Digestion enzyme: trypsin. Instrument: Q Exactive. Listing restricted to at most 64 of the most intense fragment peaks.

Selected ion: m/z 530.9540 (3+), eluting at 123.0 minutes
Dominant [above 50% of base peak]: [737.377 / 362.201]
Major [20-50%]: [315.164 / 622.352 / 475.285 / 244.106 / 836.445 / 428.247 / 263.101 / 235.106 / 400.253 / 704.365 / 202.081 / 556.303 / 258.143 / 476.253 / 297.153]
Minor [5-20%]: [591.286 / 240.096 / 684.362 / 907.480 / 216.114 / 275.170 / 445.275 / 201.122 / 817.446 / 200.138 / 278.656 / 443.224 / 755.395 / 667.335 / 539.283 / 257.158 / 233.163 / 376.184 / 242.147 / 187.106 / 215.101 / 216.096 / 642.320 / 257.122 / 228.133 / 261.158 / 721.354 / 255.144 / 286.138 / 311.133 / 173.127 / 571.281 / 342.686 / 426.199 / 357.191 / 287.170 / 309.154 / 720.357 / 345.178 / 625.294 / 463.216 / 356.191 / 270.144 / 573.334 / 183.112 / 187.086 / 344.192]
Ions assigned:
275.170	y2 +QK
362.201	y3 +S
475.285	y4 +I
622.352	y5 +F
737.377	y6 +D
836.445	y7 +V
907.480	y8 +A
201.122	b2 +IS
315.164	b3 +N
428.247	b4 +L
556.303	b5 +Q
684.362	b6 +Q
755.395	b7 +A
257.158	y2-H2O
258.143	y2-NH3
344.192	y3-H2O
345.178	y3-NH3
720.357	y6-NH3
183.112	b2-H2O
297.153	b3-H2O
539.283	b5-NH3
667.335	b6-NH3
173.127	a2
287.170	a3
400.253	a4
187.106	int VD-CO
200.138	int NL-CO
202.081	int SN
215.101	int VD
216.096	int SQ
228.133	int NL
233.163	int FI-CO
235.106	int DF-CO
242.147	int LQ
257.122	int QQ
261.158	int FI
263.101	int DF
286.138	int AVD
356.191	int NLQ
376.184	int DFI
443.224	int SNLQ
463.216	int DFIS
Best candidate: ISNLQQAVDFISQK, 99%
Mods: none; Precursor error: -0.7 ppm; Share of listed intensity explained: 76%; Bond coverage: 11 of 13; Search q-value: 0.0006; Neutral mass: 1589.840 Da
Likely also present: GWLLDGFPR (2+), giving b2 244.106, b3 357.191, y5 591.286, b6 642.320, y6 704.365, y7 817.446